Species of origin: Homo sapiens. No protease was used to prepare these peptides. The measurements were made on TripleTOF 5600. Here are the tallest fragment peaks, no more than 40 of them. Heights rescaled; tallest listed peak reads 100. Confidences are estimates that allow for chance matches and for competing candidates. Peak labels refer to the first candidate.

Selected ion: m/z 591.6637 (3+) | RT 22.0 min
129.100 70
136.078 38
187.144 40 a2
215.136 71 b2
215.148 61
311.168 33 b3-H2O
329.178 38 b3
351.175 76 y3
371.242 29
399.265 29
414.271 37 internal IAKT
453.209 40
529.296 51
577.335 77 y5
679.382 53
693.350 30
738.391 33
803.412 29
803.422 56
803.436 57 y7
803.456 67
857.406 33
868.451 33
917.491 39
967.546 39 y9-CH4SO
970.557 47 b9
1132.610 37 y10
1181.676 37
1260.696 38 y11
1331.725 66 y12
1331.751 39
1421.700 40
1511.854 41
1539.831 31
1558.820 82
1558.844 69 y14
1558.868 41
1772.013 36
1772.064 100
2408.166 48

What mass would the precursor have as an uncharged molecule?
1771.969 Da, calculated as (m/z − 1.00728) × 3.

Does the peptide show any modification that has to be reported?
Yes, list oxidation on M16.

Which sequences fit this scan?
ITNIAKTIDPELLGKM[Oxidation] [very high]

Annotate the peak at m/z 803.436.
The ion at m/z 803.436 is y7, corresponding to the last 7 residues (PELLGKM), charge 1+.

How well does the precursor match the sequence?
Calculation gives m/z 591.6657, hence an error of -3.4 ppm.

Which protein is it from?
N-acetylglucosamine-6-sulfatase (GNS, P15586), residues 488 to 503.

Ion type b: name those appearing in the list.
b2, b3 and b9.